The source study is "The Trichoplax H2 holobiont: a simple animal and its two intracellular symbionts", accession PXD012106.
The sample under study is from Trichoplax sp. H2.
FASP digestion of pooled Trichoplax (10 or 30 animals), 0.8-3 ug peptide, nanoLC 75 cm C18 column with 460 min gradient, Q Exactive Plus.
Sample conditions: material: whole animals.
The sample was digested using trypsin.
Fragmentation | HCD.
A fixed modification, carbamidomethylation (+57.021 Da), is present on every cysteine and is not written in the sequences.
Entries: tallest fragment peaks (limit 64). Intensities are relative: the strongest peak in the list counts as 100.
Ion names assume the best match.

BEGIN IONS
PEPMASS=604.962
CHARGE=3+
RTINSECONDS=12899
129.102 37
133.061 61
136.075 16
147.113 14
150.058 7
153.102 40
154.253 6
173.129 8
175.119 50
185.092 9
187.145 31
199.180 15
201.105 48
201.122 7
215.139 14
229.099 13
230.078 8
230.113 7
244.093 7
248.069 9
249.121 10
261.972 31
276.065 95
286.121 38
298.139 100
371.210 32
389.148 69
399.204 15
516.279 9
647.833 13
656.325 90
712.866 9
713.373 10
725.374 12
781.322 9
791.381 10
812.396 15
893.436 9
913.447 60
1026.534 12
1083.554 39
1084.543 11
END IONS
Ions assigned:
mz,ion
276.065,b2
656.325,y12 2+
389.148,b3
913.447,y8
175.119,y1
201.105,internal PM-CO
1083.554,y10
286.121,internal PMG
187.145,internal IT-CO
399.204,internal IPMG
812.396,y7
215.139,internal IT
229.099,internal PM
1026.534,y9
725.374,y6
713.373,y13 2+ isotope
712.866,y13 2+
248.069,a2
244.093,internal EN
Assignment: DCLIPMGITSENVAHR
Assignment confidence: confident, 99%
Elemental formula: C75H125N23O25S2
Calculated mass: 1811.8658 Da
Share of listed intensity explained: 57%
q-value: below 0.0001
Stretches of unproven order: D1-C2, P5-M6, E11-H15